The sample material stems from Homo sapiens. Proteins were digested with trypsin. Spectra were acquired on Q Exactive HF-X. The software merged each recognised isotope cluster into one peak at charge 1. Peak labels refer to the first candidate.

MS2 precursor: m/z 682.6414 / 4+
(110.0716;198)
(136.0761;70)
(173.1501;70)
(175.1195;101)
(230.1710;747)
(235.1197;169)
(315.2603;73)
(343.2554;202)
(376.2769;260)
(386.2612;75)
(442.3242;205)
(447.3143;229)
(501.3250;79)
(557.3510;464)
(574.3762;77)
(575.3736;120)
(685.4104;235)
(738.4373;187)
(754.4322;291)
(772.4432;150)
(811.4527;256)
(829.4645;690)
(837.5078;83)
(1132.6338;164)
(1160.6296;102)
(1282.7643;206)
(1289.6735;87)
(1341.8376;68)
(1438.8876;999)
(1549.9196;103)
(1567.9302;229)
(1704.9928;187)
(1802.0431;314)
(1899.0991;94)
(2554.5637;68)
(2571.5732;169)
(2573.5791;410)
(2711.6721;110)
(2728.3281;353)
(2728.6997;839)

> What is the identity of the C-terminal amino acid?
Lysine (K).

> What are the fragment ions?
y1	376.2769
y2	447.3143
y3	575.3736
y4	738.4373
y5	837.5078
y7	1341.8376
y8	1438.8876
y9	1567.9302
y10	1704.9928
y11	1802.0431
y12	1899.0991
b1	343.2554
b2	442.3242
b3	557.3510
b4	685.4104
b5	772.4432
b6	829.4645
b9	1160.6296
b10	1289.6735
y9-H2O	1549.9196
b5-H2O	754.4322
b6-H2O	811.4527
a1	315.2603
a9	1132.6338
internal PH	235.1197
H immonium	110.0716
Y immonium	136.0761
whole tag	230.1710

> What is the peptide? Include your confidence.
(+229.16)-LVDQSGPPHEPK(+229.16)FVYQAK(+229.16) (prob. 99%)

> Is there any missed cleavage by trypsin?
The peptide has 1, after K12.

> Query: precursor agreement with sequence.
With a calculated m/z of 682.6414, the error comes to 0.0 ppm.